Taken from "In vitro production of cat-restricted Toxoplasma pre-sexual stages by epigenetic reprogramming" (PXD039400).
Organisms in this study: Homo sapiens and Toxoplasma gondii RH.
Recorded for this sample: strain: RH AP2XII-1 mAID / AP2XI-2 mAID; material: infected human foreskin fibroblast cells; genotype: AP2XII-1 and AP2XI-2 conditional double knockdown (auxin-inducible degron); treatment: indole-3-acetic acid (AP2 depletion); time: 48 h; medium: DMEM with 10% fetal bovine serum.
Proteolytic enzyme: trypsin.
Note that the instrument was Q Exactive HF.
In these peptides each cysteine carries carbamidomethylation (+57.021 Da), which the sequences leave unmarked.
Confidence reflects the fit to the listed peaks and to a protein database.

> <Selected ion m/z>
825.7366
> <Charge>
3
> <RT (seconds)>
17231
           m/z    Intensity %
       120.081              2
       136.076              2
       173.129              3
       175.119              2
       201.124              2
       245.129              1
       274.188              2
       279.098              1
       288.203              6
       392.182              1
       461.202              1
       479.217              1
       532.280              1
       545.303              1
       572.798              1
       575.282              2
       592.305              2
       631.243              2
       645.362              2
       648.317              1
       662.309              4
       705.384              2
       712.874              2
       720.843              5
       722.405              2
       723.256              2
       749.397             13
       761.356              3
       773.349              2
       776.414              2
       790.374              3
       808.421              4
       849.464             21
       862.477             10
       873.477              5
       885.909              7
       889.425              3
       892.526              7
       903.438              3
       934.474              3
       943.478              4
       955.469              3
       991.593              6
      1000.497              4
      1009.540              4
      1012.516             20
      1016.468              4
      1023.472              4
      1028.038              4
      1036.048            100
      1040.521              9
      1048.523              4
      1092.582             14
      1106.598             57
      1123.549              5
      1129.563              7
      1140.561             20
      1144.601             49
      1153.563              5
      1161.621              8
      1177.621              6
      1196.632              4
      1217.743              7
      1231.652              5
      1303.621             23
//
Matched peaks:
175.119  y(1) +R
288.203  y(2) +I
532.280  y(4) +ED
645.362  y(5) +L
808.421  y(6) +Y
1012.516  y(8) +GF
1140.561  y(9) +Q
1303.621  y(10) +Y
720.843  y(11)++ +H
885.909  y(14)++ +TDN
201.124  b(2) +SL
479.217  b(4) +YD
592.305  b(5) +L
705.384  b(6) +L
1123.549  y(9)-NH3
461.202  b(4)-H2O
903.438  b(8)-H2O
173.129  a(2)
392.182  internal-LYD
120.081  F immonium
136.076  Y immonium
Candidate: SLYDLLTDNHYQGFYLEDIR
Probability: 99%
Modifications: none | Elemental formula: C113H163N27O36 | Theoretical neutral mass: 2474.1754 Da | Mass error: +5.1 ppm | Cleavages seen: 13 of 19 | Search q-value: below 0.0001 | Protein match: CMGC kinase, Lammer family (BN1205_065160, V4ZJD6) | Protein positions: 1419-1438 | Protein's organism: Toxoplasma gondii
Probable co-eluting peptide: ATTPVIM(ox)VGPGTGVAPFIGFIQER, charge 3, m/z 825.44; its peaks: y(4) 545.303, y(6) 749.397, y(7) 862.477, y(9) 1106.598